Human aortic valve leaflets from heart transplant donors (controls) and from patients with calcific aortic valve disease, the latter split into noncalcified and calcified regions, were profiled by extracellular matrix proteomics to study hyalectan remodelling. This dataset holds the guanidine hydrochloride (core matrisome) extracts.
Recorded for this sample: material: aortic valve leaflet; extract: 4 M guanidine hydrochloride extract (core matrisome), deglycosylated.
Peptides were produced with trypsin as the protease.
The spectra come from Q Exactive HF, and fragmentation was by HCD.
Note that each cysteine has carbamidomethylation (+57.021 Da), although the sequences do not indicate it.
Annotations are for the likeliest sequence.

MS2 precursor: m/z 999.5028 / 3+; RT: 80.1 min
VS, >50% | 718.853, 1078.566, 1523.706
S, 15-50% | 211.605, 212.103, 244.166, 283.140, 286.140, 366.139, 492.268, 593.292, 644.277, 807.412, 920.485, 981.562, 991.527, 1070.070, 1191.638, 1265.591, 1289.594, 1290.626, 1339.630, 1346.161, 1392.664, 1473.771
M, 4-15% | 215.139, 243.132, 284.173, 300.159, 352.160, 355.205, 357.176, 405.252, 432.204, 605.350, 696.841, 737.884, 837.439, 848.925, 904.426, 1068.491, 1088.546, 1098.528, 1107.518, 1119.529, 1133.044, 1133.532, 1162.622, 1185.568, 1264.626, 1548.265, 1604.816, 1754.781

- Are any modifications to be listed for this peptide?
  No reportable modification.

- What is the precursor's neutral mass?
  From (m/z − 1.00728) × 3 we get 2995.487 Da.

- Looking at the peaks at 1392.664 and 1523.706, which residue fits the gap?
  Spacing 131.042 -> methionine (M), residue mass 131.040.

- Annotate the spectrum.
  1078.566 y10; 1523.706 b15; 807.412 y7; 991.527 y9; 212.103 int(PN); 1191.638 y11; 1473.771 y14; 286.140 b3; 283.140 int(PNA); 1392.664 b14; 920.485 y8; 492.268 y4; 357.176 b4; 1604.816 y15; 1162.622 b12; 837.439 b9-18; 605.350 y5; 284.173 y2; 355.205 y3; 696.841 b14^2; 352.160 int(HVD); 215.139 int(LT)

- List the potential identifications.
  1. VADALTNAVAHVDDMPNALSALSDLHAHK, 99%

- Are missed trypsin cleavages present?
  There are none.